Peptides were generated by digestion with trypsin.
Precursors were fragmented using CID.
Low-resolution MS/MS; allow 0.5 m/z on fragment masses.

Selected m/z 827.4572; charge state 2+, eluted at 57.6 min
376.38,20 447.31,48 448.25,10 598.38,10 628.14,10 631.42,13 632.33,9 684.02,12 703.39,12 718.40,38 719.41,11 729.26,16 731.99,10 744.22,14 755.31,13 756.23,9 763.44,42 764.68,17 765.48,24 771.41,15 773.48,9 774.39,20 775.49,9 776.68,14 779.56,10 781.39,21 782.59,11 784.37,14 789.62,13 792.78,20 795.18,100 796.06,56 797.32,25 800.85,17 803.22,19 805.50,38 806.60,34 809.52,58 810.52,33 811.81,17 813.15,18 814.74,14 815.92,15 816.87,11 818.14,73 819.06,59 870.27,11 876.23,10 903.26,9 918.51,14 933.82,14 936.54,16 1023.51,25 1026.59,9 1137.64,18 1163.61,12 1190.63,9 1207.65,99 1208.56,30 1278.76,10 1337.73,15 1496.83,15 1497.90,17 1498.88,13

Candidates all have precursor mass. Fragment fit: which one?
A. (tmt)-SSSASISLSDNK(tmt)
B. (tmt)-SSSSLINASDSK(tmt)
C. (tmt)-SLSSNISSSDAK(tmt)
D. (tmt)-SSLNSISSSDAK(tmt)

(tmt)-SSLNSISSSDAK(tmt), choice D. Matched b and y ion counts: 5 for A, 5 for B, 9 for C and 11 for D.

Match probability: 0.99
Peak labels: b10 1207.65, parent-H2O 2+ 818.14, y2 447.31, b5 718.40, b10 M+1 1208.56, y8 1023.51, y1 376.38, y9 1137.64, y7 936.54, y11 1337.73, b7 918.51, b4 631.42, b11 1278.76, y2 M+1 448.25, b10-NH3 1190.63